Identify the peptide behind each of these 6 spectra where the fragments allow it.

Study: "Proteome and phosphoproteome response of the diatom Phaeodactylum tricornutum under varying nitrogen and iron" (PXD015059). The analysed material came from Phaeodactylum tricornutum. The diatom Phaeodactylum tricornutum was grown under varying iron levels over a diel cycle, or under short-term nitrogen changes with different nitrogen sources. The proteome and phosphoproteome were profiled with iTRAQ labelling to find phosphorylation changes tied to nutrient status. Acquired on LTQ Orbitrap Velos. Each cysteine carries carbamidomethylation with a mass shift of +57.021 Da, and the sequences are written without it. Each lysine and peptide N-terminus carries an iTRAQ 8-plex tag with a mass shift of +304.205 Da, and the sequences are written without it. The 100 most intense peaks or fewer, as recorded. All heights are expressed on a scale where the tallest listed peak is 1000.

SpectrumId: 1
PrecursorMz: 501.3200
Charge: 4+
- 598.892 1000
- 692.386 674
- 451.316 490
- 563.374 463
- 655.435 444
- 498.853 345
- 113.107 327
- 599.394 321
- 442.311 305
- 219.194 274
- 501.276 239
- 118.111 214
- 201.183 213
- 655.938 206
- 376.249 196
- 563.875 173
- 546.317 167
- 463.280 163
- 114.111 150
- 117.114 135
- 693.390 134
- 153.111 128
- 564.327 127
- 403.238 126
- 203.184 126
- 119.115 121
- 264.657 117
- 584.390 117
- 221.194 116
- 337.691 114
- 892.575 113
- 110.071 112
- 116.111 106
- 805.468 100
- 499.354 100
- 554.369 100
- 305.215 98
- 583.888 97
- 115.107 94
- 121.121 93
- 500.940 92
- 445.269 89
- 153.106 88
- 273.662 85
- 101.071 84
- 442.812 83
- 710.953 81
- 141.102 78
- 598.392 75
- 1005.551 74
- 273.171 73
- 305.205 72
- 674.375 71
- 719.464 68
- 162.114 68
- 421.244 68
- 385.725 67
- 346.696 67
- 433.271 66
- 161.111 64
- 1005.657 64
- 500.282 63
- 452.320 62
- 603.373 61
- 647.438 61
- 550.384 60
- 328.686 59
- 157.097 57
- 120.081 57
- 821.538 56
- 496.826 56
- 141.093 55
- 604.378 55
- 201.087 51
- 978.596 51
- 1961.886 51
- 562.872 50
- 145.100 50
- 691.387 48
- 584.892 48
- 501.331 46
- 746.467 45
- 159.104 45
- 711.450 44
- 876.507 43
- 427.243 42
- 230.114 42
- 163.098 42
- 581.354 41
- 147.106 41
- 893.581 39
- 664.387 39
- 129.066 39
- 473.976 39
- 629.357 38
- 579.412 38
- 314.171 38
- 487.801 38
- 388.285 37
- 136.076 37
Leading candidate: ASTQLAELKK selected as M+1
How sure: 99%
Next best: nothing close
Peak labels:
ion	m/z
Imm-Q	101.071
reporter ion	113.107
reporter ion	114.111
reporter ion	115.107
reporter ion	116.111
reporter ion	117.114
reporter ion	118.111
reporter ion	119.115
reporter ion	121.121
internal AE	201.087
internal TQ	230.114
tag ion	305.215
internal LAE	314.171
b1+	376.249
y2++	442.311
y2++ isotope	442.812
b2-H2O+	445.269
y1+	451.316
y1+ isotope	452.320
b2+	463.280
y3++	498.853
y3++ isotope	499.354
b3-H2O+	546.317
y4-H2O++	554.369
y4++	563.374
y4++ isotope	563.875
b3+	564.327
y5++	598.892
y5++ isotope	599.394
y6++	655.435
y6++ isotope	655.938
a4+	664.387
b4-H2O+	674.375
b4+	692.386
b4+ isotope	693.390
y7-NH3++	710.953
y7-NH3++ isotope	711.450
y7++	719.464
internal AELK	746.467
b5+	805.468
b6+	876.507
b7+	1005.551

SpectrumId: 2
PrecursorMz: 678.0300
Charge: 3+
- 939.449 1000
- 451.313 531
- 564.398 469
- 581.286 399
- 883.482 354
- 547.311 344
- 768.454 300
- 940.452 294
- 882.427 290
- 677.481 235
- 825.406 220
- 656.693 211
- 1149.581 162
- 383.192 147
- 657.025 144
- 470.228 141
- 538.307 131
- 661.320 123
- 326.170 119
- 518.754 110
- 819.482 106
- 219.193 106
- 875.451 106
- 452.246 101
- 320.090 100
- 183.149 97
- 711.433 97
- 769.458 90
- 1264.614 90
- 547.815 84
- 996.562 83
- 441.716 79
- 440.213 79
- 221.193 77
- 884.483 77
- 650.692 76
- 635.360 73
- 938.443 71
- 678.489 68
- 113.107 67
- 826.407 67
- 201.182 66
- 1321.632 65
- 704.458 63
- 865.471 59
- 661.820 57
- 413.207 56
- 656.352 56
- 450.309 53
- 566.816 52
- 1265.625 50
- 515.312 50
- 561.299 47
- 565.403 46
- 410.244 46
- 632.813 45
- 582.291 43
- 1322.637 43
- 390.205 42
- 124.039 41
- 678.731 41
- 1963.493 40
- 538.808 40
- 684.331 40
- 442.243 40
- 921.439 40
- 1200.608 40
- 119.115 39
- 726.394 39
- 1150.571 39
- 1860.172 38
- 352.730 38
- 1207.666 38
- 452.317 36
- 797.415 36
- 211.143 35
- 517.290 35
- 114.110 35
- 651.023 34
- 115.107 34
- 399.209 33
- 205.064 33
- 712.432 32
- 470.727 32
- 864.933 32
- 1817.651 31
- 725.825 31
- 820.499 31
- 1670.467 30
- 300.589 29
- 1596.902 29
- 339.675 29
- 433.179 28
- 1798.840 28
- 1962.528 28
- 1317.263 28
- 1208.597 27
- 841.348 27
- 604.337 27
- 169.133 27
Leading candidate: M[+15.9949]EPFGGPLDGM[+15.9949]LK
How sure: 99%
Next best: nothing close
Precursor mass error: +2.5 ppm
Peak labels:
ion	m/z
reporter ion	113.107
reporter ion	114.110
reporter ion	115.107
reporter ion	119.115
internal PL-CO	183.149
internal GM[+15.9949]	205.064
internal PL	211.143
internal DGM[+15.9949]	320.090
internal PLD	326.170
internal GPLD	383.192
y5-CH4SO++	410.244
internal LDGM[+15.9949]	433.179
y5++	442.243
y1+	451.313
b1+	452.246
y1+ isotope	452.317
y7-CH4SO++	515.312
b2-CH4SO+	517.290
y7-H2O++	538.307
y7-H2O++ isotope	538.808
y7++	547.311
y7++ isotope	547.815
y2+	564.398
y2+ isotope	565.403
y8-H2O++	566.816
b2+	581.286
b2+ isotope	582.291
y9++	604.337
p-CH4SO+++	656.693
p-CH4SO+++ isotope	657.025
y4-CH4SO+	704.458
y3+	711.433
y3+ isotope	712.432
y11++	726.394
y4+	768.454
y4+ isotope	769.458
a4+	797.415
y5-CH4SO+	819.482
b4+	825.406
b4+ isotope	826.407
y5-H2O+	865.471
b6-CH4SO+	875.451
b5+	882.427
y5+	883.482
y5+ isotope	884.483
b6-H2O+	921.439
b6+	939.449
b6+ isotope	940.452
y6+	996.562
b8+	1149.581
b8+ isotope	1150.571
b9-CH4SO+	1200.608
y9+	1207.666
b9+	1264.614
b9+ isotope	1265.625
b10+	1321.632
b10+ isotope	1322.637

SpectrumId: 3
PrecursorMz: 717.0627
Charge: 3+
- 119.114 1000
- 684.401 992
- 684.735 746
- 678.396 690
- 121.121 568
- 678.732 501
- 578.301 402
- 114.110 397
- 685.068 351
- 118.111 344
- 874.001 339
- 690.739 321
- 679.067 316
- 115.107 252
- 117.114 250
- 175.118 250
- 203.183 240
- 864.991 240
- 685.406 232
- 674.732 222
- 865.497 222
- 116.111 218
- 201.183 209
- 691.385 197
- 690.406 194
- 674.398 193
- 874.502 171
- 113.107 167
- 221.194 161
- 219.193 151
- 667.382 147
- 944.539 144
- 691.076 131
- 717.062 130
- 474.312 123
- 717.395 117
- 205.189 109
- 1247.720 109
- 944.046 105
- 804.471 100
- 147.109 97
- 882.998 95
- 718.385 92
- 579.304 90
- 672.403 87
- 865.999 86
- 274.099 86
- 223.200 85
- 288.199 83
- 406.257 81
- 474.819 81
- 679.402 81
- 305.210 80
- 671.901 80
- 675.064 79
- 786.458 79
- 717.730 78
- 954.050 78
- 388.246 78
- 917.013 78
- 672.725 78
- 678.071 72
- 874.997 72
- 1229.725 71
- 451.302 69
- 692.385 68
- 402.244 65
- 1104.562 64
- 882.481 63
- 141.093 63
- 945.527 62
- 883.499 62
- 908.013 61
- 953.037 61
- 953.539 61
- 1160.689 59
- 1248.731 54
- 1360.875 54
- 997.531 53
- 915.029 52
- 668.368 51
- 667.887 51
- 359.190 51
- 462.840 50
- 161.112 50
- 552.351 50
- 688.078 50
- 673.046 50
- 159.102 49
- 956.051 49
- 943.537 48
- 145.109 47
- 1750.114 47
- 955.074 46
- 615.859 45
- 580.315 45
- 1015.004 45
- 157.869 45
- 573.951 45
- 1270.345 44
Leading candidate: TGDILSGSS[+79.9663]LKNIR
How sure: 60%
Next best: TGDILSGS[+79.9663]SLKNIR (prob. 35%); TGDILS[+79.9663]GSSLKNIR (prob. 5%)
The peaks do not settle the modification site.
Peak labels under the best match:
ion	m/z
reporter ion	113.107
reporter ion	114.110
reporter ion	115.107
reporter ion	116.111
reporter ion	117.114
reporter ion	118.111
reporter ion	119.114
reporter ion	121.121
y1+	175.118
y2+	288.199
tag ion	305.210
y3+	402.244
b1+	406.257
y5++	474.312
y5++ isotope	474.819
y7-H3PO4++	552.351
b3+	578.301
b3+ isotope	579.304
b3+ 2nd isotope	580.315
p-H3PO4+++	684.401
p-H3PO4+++ isotope	684.735
p-H3PO4+++ 2nd isotope	685.068
p-H3PO4+++ 3rd isotope	685.406
b4+	691.385
b4+ isotope	692.385
p+++	717.062
p+++ isotope	717.395
p+++ 2nd isotope	717.730
y11++	786.458
b5+	804.471
b12-H3PO4++	882.481
b12-H3PO4++ isotope	882.998
b12-H3PO4++ 2nd isotope	883.499
b9-H3PO4+	1104.562
y8-H3PO4+	1160.689
y9-H3PO4+	1247.720
y9-H3PO4+ isotope	1248.731

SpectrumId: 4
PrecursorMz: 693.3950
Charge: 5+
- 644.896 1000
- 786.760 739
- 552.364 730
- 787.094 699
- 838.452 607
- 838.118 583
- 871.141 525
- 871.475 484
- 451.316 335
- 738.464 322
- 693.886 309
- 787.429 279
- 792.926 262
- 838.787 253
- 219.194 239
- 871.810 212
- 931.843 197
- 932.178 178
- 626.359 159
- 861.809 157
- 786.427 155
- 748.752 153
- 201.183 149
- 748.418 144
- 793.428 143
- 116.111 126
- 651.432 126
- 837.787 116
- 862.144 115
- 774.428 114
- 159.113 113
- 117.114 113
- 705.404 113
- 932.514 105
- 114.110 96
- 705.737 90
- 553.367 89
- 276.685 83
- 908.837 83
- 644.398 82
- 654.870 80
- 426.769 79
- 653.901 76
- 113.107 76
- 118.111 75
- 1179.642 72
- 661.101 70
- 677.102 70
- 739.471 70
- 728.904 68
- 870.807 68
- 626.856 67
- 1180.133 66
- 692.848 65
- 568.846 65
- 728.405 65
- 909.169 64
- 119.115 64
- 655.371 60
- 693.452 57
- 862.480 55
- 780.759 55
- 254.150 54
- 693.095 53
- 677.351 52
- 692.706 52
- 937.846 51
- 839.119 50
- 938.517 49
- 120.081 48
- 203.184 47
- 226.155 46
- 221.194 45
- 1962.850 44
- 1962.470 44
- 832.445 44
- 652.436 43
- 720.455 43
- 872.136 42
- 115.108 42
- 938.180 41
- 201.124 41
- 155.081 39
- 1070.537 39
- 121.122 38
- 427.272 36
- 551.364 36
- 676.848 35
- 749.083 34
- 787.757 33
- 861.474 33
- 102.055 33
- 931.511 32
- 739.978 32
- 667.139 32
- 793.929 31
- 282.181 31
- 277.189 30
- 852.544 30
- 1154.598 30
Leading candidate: KDQGVDGFEPKEDPGVISVTK selected as M+1
How sure: 99%
Next best: nothing close
Peak labels:
ion	m/z
Imm-E	102.055
reporter ion	113.107
reporter ion	114.110
reporter ion	115.108
reporter ion	116.111
reporter ion	117.114
reporter ion	118.111
reporter ion	119.115
reporter ion	121.122
internal PG	155.081
internal IS	201.124
internal PGV	254.150
y2++	276.685
y2++ isotope	277.189
b2++	426.769
b2++ isotope	427.272
y1+	451.316
y2+	552.364
y2+ isotope	553.367
b5++	568.846
b6++	626.359
b6++ isotope	626.856
y3+	651.432
y3+ isotope	652.436
b7++	654.870
b7++ isotope	655.371
b11+++	705.404
b11+++ isotope	705.737
y4-H2O+	720.455
b8++	728.405
b8++ isotope	728.904
y4+	738.464
y4+ isotope	739.471
b12+++	748.418
b12+++ isotope	748.752
b12+++ 2nd isotope	749.083
internal PKED	774.428
b13+++	786.760
b13+++ isotope	787.094
b13+++ 2nd isotope	787.429
b13+++ 3rd isotope	787.757
b9++	792.926
b9++ isotope	793.428
b9++ 2nd isotope	793.929
b10-H2O++	832.445
b15+++	838.118
b15+++ isotope	838.452
b15+++ 2nd isotope	838.787
b15+++ 3rd isotope	839.119
b2+	852.544
y19+++	870.807
b16+++	871.141
internal PKEDP	871.475
b17+++	908.837
b17+++ isotope	909.169
b18+++	937.846
b18+++ isotope	938.180
b18+++ 2nd isotope	938.517
b13++	1179.642
b13++ isotope	1180.133

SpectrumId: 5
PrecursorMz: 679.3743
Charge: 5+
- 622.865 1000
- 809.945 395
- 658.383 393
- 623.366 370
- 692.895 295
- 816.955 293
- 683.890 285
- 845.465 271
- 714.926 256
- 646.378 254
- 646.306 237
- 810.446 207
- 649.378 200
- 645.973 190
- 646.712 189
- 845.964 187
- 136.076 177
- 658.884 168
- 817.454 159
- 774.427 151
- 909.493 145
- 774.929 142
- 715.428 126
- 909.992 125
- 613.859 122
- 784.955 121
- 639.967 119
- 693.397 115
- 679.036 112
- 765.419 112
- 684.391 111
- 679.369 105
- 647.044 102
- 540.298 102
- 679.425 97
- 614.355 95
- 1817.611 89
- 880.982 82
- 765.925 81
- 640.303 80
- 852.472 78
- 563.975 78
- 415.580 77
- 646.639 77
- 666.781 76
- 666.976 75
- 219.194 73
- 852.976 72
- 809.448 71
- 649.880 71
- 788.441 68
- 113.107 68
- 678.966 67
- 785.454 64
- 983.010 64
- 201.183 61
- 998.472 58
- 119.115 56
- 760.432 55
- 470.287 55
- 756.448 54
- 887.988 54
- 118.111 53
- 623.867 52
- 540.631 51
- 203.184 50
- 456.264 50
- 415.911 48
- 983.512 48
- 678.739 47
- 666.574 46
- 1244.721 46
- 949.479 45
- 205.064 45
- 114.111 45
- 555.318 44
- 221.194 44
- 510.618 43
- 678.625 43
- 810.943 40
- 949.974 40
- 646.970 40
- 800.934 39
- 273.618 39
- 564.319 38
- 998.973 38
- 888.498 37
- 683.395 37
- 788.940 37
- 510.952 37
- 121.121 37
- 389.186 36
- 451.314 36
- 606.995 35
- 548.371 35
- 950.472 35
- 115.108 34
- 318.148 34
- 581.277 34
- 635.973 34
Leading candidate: SKDSTVASYAAAGM[+15.9949]LAPNSERLPK
How sure: 99%
Next best: nothing close
Precursor mass error: -5.5 ppm
Peak labels:
ion	m/z
reporter ion	113.107
reporter ion	114.111
reporter ion	115.108
reporter ion	118.111
reporter ion	119.115
reporter ion	121.121
Imm-Y	136.076
internal GM[+15.9949]	205.064
internal GM[+15.9949]L	318.148
internal AGM[+15.9949]L	389.186
y8+++	415.580
y8+++ isotope	415.911
y1+	451.314
b3++	470.287
y2+	548.371
b5-H2O++	555.318
b6++	613.859
b6++ isotope	614.355
y8++	622.865
y8++ isotope	623.366
y8++ 2nd isotope	623.867
b7++	649.378
b7++ isotope	649.880
y9++	658.383
y9++ isotope	658.884
p-CH4SO^5	666.574
p-CH4SO^5 isotope	666.781
p-CH4SO^5 2nd isotope	666.976
p^5	679.369
b8-H2O++	683.890
b8-H2O++ isotope	684.391
b8++	692.895
b8++ isotope	693.397
y10++	714.926
y10++ isotope	715.428
y11-CH4SO++	756.448
b9-H2O++	765.419
b9-H2O++ isotope	765.925
b9++	774.427
b9++ isotope	774.929
y12-CH4SO++	784.955
y12-CH4SO++ isotope	785.454
y11++	788.441
y11++ isotope	788.940
b10-H2O++	800.934
b10++	809.945
b10++ isotope	810.446
b10++ 2nd isotope	810.943
y12++	816.955
y12++ isotope	817.454
b11++	845.465
b11++ isotope	845.964
y13++	852.472
y13++ isotope	852.976
b12++	880.982
y14++	887.988
y14++ isotope	888.498
b13++	909.493
b13++ isotope	909.992
b14++	983.010
b14++ isotope	983.512
y8+	1244.721

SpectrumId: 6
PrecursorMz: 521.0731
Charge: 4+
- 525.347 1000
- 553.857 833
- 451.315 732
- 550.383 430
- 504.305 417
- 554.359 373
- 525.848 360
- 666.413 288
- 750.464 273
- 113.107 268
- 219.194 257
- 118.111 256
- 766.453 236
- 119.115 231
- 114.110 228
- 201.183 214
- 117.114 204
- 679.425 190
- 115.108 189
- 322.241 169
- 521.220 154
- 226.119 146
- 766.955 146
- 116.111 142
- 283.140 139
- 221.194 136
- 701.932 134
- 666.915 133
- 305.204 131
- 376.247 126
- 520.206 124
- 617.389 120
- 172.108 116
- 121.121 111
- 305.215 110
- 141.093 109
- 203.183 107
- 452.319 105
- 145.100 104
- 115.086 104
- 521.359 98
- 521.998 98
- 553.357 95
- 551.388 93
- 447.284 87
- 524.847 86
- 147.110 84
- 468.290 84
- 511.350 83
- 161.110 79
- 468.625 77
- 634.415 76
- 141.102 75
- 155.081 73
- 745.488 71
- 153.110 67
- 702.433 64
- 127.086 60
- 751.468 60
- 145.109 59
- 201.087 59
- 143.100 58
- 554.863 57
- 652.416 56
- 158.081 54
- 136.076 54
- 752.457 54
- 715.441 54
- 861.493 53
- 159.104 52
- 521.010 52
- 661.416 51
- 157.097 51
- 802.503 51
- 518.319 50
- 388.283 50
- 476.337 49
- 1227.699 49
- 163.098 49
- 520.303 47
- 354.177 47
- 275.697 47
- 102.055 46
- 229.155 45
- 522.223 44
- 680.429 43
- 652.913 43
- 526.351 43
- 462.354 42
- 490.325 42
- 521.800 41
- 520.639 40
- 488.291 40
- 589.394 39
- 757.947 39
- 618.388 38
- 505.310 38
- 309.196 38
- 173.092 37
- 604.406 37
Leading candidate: AAGLKGPQAEVK
How sure: 99%
Next best: nothing close
Precursor mass error: -6.7 ppm
Peak labels:
ion	m/z
Imm-E	102.055
reporter ion	113.107
reporter ion	114.110
reporter ion	115.108
reporter ion	116.111
reporter ion	117.114
reporter ion	118.111
reporter ion	119.115
reporter ion	121.121
internal GP-CO	127.086
internal GP	155.081
internal AE-CO	173.092
internal AE	201.087
internal PQ	226.119
y2++	275.697
internal GPQ	283.140
tag ion	305.215
internal GPQA	354.177
b1+	376.247
b2+	447.284
y1+	451.315
y1+ isotope	452.319
y6++	488.291
internal KG	490.325
b3+	504.305
b3+ isotope	505.310
b5++	525.347
b5++ isotope	525.848
b5++ 2nd isotope	526.351
y2+	550.383
y2+ isotope	551.388
b6++	553.857
b6++ isotope	554.359
b6++ 2nd isotope	554.863
a4+	589.394
b4+	617.389
b4+ isotope	618.388
y3-H2O+	661.416
b8++	666.413
b8++ isotope	666.915
y3+	679.425
y3+ isotope	680.429
b9++	701.932
b9++ isotope	702.433
internal KGPQ	715.441
y4+	750.464
y4+ isotope	751.468
b10++	766.453
b10++ isotope	766.955
y5-NH3+	861.493